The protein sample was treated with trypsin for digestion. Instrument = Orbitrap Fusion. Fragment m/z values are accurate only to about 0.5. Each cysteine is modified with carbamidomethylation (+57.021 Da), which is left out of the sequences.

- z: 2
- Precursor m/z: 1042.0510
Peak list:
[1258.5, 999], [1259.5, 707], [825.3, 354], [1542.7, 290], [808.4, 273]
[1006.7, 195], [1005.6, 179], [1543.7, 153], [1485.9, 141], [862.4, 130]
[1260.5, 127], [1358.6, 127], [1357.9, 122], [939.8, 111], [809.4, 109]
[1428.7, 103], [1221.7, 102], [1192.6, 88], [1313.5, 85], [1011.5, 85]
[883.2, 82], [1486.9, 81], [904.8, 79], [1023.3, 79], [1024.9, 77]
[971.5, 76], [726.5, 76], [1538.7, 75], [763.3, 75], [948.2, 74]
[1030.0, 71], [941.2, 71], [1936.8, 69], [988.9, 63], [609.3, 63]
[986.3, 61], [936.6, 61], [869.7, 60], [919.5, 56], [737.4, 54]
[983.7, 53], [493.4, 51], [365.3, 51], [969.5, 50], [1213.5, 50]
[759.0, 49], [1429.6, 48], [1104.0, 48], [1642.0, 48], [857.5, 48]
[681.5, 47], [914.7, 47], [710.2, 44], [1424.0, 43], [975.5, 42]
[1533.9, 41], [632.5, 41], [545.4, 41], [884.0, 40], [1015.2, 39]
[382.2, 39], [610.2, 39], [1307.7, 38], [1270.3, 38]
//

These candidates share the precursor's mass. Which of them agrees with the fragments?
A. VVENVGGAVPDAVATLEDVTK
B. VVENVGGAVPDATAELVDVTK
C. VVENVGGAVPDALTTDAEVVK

Option: C; peptide: VVENVGGAVPDALTTDAEVVK. Matched b and y ions: 10 for A, 10 for B and 15 for C.

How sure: 0.99
Fragment matches:
mz,ion
545.4,y(5)+
726.5,b(8)+
808.4,b(9)-NH3+
809.4,b(9)-NH3+ 13C
825.3,b(9)+
862.4,y(8)+
975.5,y(9)+
1221.7,b(13)+
1258.5,y(12)+
1259.5,y(12)+ 13C
1357.9,y(13)+
1428.7,y(14)+
1429.6,y(14)+ 13C
1485.9,y(15)+
1486.9,y(15)+ 13C
1538.7,b(16)+
1542.7,y(16)+
1543.7,y(16)+ 13C
1642.0,y(17)+
1936.8,b(20)+